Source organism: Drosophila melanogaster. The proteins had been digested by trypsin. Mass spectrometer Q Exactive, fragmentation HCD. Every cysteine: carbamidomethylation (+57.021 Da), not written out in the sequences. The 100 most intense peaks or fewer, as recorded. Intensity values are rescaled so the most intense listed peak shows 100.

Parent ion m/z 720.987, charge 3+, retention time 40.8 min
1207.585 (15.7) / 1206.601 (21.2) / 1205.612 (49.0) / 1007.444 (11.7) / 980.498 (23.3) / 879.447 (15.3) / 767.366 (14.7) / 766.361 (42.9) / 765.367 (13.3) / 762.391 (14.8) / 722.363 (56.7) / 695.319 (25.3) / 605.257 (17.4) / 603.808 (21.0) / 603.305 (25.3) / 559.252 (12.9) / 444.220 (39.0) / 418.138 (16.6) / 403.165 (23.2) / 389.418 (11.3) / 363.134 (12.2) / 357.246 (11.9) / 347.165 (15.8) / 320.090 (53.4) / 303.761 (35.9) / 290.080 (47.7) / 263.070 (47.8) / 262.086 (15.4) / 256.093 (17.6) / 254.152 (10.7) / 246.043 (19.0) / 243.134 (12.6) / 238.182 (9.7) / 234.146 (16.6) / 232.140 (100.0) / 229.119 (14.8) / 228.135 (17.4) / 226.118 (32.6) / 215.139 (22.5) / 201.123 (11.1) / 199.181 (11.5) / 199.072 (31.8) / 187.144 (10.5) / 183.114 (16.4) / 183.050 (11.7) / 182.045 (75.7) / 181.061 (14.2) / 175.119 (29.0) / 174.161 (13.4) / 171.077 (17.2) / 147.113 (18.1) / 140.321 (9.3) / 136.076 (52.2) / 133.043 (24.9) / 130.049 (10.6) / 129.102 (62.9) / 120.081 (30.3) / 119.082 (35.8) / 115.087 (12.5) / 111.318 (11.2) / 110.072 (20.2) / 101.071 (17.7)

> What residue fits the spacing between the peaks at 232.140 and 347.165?
They sit 115.025 apart, and that matches asparagine (N) with deamidation (residue mass 115.027).

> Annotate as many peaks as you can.
101.071	imm(Q)
110.072	imm(H)
133.043	imm(C(cam))
136.076	imm(Y)
175.119	y1+
199.072	b2-CH4SO+
232.140	y2+
256.093	b3-CH4SO+
263.070	b2+
320.090	b3+
347.165	y3+
403.165	internal-CEI
418.138	internal-GACE
444.220	y4+
603.305	y11++
603.808	y11++ iso1
695.319	y6+
766.361	y7+
767.366	y7+ iso1
879.447	y8+
980.498	y9+
1205.612	y11+

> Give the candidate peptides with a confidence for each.
1. DM[Oxidation]GACEIYPQTIAHNPN[Deamidated]GR (confident)

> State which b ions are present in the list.
b2 and b3.